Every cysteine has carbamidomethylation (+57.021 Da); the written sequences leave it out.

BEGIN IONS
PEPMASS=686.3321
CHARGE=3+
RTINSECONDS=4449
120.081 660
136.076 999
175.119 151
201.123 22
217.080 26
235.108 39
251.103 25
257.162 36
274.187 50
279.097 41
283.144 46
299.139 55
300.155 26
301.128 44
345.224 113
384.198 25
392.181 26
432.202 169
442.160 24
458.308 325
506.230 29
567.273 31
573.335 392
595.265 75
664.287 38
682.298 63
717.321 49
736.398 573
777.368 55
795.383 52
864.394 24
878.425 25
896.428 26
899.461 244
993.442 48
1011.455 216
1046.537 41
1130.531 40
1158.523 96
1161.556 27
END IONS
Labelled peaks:
ion	m/z
Y immonium	136.076
F immonium	120.081
y6	736.398
y5	573.335
y4	458.308
y7	899.461
b8	1011.455
b3	432.202
y1	175.119
y3	345.224
b9	1158.523
b4	595.265
b5	682.298
b6-H2O	777.368
b6	795.383
y2	274.187
b8-H2O	993.442
HY internal	301.128
YD internal	279.097
y8	1046.537
a9	1130.531
b5-H2O	664.287
y2-NH3	257.162
a4	567.273
b8^2	506.230
y9	1161.556
YDL internal	392.181
TD internal	217.080
b7	896.428
DLA internal	300.155
YS internal	251.103
b7-H2O	878.425
YYD internal	442.160
SL internal	201.123
What it could be:
#1 FFHYSLTDFYYDLAVR, 0.99
Elemental formula: C101H133N21O26
Calculated monoisotopic mass: 2055.9731 Da
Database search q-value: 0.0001

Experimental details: The sample: organism: Metallosphaera javensis; material: whole cells; treatment: none (host monoculture). Digestion enzyme: trypsin. Run on Orbitrap Exploris 480, fragmented with HCD.